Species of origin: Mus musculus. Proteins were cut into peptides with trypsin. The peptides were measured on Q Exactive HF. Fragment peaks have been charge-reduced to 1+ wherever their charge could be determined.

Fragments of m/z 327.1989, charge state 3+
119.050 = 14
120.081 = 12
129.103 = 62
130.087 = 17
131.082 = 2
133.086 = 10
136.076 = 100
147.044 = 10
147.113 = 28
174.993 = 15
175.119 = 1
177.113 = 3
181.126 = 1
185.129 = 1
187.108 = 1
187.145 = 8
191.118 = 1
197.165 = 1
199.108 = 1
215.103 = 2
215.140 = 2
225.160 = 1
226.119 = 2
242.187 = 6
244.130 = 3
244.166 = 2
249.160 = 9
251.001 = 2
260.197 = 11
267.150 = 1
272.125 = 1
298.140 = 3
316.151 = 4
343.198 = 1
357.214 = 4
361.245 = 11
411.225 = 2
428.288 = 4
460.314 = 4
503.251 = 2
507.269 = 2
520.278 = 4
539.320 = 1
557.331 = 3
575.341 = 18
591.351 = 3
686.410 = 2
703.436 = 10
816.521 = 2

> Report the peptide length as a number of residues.
A total of 8 residues.

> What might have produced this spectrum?
1) YLKDVTLK: confident, 99%

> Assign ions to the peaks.
129.103,y1-H2O
130.087,y1-NH3
136.076,imm. Y
147.113,y1
181.126,y3^2
187.108,DV-CO internal
187.145,TL-CO internal
215.103,DV internal
215.140,TL internal
242.187,y2-H2O
244.130,KD internal
249.160,a2
260.197,y2
298.140,DVT-H2O internal
316.151,DVT internal
343.198,KDV internal
357.214,LKD internal
361.245,y3
460.314,y4
503.251,b4-NH3
520.278,b4
557.331,y5-H2O
575.341,y5
686.410,y6-NH3
703.436,y6
816.521,y7

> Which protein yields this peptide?
Large ribosomal subunit protein uL22 (Rpl17, Q9CPR4), residues 47 to 54; number of other genes with the same peptide: 2.